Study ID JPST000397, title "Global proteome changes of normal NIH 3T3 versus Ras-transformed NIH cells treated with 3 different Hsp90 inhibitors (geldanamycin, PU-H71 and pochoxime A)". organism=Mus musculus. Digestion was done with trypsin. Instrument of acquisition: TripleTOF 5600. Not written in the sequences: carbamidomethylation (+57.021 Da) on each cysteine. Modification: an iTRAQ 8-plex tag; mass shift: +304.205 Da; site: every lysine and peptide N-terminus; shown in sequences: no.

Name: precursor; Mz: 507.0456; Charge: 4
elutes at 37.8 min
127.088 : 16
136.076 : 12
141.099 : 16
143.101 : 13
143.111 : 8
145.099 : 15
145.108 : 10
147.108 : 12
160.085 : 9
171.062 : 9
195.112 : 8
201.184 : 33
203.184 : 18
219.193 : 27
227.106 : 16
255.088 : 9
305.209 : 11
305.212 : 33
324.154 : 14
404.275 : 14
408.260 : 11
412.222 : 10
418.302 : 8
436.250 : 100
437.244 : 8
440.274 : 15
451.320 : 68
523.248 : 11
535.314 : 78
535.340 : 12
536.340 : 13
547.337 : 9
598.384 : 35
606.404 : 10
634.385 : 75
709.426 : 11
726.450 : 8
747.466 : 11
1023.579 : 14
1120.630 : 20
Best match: MVVITGPPEAQFK
P(correct): 99%
Alternatives: none
PTMs: only the fixed ones
Precursor mass error: -2.8 ppm
Explained intensity: 61%
Cleavages seen: 9 of 12
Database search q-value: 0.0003
Species: Mus musculus
Measured neutral mass: 2024.153 Da
Order not shown by the fragments: T5-G6, P8-A10
Fragment matches: int. PP (195.112), cleaved tag (305.212), int. PPE (324.154), a1 (408.260), b1 (436.250), y1 (451.320), int. PPEAQ (523.248), b2 (535.314), y2 (598.384), a3 (606.404), b3 (634.385), y3-NH3 (709.426), y3 (726.450), b4 (747.466), y6 (1023.579), y7 (1120.630)